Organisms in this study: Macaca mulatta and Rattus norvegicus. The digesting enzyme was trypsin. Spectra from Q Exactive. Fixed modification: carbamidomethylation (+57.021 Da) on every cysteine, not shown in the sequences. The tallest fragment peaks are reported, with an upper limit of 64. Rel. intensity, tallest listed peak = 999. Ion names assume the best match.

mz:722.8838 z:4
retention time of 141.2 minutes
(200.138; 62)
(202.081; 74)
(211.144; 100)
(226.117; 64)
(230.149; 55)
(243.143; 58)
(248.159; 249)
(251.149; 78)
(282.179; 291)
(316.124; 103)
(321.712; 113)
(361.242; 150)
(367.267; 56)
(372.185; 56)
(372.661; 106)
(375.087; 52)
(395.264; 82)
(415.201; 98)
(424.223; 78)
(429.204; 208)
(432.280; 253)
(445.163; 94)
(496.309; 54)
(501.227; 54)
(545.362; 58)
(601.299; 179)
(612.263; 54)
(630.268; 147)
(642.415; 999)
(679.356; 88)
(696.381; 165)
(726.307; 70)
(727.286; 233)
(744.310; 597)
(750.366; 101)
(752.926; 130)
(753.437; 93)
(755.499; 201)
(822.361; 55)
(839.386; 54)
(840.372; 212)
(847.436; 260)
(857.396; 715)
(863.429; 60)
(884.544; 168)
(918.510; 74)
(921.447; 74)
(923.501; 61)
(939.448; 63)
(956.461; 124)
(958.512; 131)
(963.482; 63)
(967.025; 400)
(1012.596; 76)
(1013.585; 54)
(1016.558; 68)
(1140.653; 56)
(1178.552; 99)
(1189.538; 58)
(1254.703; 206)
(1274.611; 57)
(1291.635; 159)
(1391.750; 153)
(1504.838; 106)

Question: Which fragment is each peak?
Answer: 202.081 internal SN; 211.144 internal LP; 226.117 b2-NH3; 230.149 y2-H2O; 243.143 b2; 248.159 y2; 251.149 internal LH; 282.179 internal PIA; 316.124 internal SNN; 321.712 y6^2; 361.242 y3; 372.185 b3; 372.661 b6^2; 395.264 internal LPIA; 429.204 b7^2; 432.280 y4; 496.309 internal PIALT; 501.227 b4; 545.362 y5; 612.263 b5-H2O; 630.268 b5; 642.415 y6; 696.381 y12^2; 726.307 b6-H2O; 727.286 b6-NH3; 744.310 b6; 752.926 y13^2; 755.499 y7; 839.386 b7-H2O; 840.372 b7-NH3; 857.396 b7; 884.544 y8; 923.501 y16^2; 956.461 b8; 958.512 y17-NH3^2; 967.025 y17^2; 1012.596 y9; 1016.558 y18^2; 1140.653 y10; 1254.703 y11; 1391.750 y12; 1504.838 y13

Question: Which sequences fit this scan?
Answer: NKEEENLVSNNILHNQQELPIALTK 99%

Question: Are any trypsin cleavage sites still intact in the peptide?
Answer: The peptide has 1, after K2.